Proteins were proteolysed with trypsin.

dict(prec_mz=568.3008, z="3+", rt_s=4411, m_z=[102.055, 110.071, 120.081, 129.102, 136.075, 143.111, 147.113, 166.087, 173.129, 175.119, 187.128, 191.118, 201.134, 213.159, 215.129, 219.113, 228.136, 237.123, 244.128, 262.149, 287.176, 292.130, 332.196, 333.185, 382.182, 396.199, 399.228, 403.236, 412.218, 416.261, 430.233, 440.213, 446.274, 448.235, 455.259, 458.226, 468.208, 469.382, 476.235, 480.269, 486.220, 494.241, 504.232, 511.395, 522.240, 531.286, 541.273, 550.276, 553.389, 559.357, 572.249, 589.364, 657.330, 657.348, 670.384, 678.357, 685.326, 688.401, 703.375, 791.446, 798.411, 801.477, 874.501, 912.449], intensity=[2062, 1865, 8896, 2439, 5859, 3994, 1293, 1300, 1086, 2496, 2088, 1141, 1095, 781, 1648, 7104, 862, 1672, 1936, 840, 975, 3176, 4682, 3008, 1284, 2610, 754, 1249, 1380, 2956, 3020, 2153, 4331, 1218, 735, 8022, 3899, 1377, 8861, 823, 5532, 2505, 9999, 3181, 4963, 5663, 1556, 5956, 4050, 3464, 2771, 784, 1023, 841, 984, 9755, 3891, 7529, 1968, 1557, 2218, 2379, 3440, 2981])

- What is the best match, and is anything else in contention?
  ADTHFLLNIFDQLR (0.99)

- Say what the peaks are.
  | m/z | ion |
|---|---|
| 110.07 | imm H |
| 120.08 | imm F |
| 175.12 | y1 |
| 399.23 | y3-NH3 |
| 416.26 | y3 |
| 531.29 | y4 |
| 572.25 | b5 |
| 657.33 | a6 |
| 678.36 | y5 |
| 685.33 | b6 |
| 791.45 | y6 |
| 798.41 | b7 |
| 912.45 | b8 |
Apparently also in the isolation window: GLGTDEDTLIEILASR (3+, m/z 568.30): b3 228.14, y2 262.15, y4 446.27, y5 559.36, y6 688.40, y7 801.48